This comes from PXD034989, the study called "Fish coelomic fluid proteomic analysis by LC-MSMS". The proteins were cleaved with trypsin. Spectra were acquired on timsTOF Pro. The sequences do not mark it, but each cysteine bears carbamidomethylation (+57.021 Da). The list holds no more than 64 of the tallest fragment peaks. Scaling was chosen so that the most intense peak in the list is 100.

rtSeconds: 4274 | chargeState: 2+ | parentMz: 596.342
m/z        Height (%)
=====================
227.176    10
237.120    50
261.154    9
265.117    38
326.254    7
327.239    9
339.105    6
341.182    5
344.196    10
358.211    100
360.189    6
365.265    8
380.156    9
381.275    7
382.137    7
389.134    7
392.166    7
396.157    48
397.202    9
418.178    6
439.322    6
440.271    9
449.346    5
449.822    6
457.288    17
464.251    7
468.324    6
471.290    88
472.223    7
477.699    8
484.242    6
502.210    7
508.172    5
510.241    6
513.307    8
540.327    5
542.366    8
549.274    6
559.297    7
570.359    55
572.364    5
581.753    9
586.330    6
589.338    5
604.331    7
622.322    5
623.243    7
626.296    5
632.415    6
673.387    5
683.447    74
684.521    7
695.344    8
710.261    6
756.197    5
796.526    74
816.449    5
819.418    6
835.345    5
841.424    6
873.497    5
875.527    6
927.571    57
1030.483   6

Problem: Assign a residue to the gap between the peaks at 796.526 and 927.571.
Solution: Observed difference: 131.045. Matching residue: methionine (M). Residue mass: 131.040.

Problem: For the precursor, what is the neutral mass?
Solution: Neutral mass = 2 × (m/z − 1.00728) = 1190.669 Da.

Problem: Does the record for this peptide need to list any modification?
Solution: No modifications to list.

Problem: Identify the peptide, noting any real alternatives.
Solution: TYMLLVLPNK [99%]

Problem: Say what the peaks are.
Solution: 261.15 y2, 358.21 y3, 471.29 y4, 570.36 y5, 683.45 y6, 796.53 y7, 927.57 y8, 265.12 b2, 396.16 b3, 622.32 b5, 341.18 y3-NH3, 237.12 a2, 227.18 internal LL, 439.32 internal LLVL